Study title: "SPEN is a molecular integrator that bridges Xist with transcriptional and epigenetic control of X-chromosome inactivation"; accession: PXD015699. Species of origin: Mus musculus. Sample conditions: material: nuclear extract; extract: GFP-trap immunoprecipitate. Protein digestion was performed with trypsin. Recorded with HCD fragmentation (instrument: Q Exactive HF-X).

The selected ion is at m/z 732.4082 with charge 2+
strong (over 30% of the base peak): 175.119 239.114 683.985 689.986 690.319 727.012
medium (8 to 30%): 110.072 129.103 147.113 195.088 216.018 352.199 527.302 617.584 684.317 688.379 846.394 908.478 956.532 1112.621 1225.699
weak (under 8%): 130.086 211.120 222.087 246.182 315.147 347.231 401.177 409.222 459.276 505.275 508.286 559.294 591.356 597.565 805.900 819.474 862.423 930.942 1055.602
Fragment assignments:
m/z 147.11: y1
m/z 246.18: y2
m/z 347.23: y3
m/z 819.47: y7
m/z 956.53: y8
m/z 1055.60: y9
m/z 1112.62: y10
m/z 1225.70: y11
m/z 239.11: b2
m/z 352.20: b3
m/z 409.22: b4
m/z 508.29: b5
m/z 559.29: b10(2+)
m/z 129.10: y1-H2O
m/z 130.09: y1-NH3
m/z 211.12: a2
m/z 110.07: H immonium
Candidates:
1. THLGVHRTNTTVK | 99%
Chemical formula: C62H106N22O19 | Monoisotopic mass: 1462.8005 Da | Error: +0.9 ppm | Matched intensity: 33% | Bonds covered: 8 of 12 | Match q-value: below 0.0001 | Protein: Sal-like protein 4 (Sall4, Q8BX22) | Species: Mus musculus | Neutral mass: 1462.802 Da | Residues whose order the peaks leave open: T1-H2, R7-T10